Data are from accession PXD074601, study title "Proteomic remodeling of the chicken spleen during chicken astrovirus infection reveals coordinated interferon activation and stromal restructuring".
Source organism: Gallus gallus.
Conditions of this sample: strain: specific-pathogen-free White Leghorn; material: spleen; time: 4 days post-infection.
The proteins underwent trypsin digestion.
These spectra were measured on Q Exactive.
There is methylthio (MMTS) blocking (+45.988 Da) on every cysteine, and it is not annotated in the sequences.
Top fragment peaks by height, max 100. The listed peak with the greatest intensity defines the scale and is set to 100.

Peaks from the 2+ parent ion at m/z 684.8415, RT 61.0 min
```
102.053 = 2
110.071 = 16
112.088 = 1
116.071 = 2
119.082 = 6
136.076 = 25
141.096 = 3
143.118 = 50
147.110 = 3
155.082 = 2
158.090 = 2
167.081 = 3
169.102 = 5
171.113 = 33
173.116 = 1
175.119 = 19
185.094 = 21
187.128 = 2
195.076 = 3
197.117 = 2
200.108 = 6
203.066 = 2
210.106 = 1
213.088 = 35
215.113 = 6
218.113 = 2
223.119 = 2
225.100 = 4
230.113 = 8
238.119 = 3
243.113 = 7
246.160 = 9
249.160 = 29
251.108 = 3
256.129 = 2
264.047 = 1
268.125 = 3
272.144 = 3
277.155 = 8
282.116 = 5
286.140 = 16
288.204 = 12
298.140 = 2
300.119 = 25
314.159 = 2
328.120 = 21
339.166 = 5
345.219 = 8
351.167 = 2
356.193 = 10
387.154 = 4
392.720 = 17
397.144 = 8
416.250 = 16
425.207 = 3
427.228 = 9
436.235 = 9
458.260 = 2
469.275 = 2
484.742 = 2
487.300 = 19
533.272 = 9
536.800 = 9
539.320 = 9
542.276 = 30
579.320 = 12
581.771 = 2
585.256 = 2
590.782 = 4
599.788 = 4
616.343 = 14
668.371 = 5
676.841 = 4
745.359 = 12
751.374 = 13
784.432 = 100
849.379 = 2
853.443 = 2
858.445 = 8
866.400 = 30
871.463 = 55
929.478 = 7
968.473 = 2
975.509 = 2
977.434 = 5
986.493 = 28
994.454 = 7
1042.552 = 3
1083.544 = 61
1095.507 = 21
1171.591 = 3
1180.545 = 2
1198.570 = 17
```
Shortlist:
- AVDPDSPAEAAGLR	firm, 99%
PTMs: none; Molecular formula: C57H93N17O22; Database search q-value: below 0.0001; Observed mass: 1367.668 Da; Residues the ladder does not order: A1-V2, P7-A8, A10-G12
Matched peaks: 112.09 (immonium R-NH3), 143.12 (a2), 158.09 (y1-NH3), 167.08 (internal-SP-H2O), 171.11 (b2), 175.12 (y1), 185.09 (internal-SP), 203.07 (internal-DS), 213.09 (internal-DP), 238.12 (internal-SPA-H2O), 256.13 (internal-SPA), 286.14 (b3), 288.20 (y2), 298.14 (internal-PAE), 300.12 (internal-PDS), 392.72 (y8 2+), 427.23 (y9-H2O 2+), 436.24 (y9 2+), 484.74 (y10-H2O 2+), 487.30 (y5), 533.27 (y11-H2O 2+), 542.28 (y11 2+), 585.26 (b6), 590.78 (y12-H2O 2+), 599.79 (y12 2+), 616.34 (y6), 784.43 (y8), 871.46 (y9), 968.47 (y10-H2O), 986.49 (y10), 1083.54 (y11), 1198.57 (y12)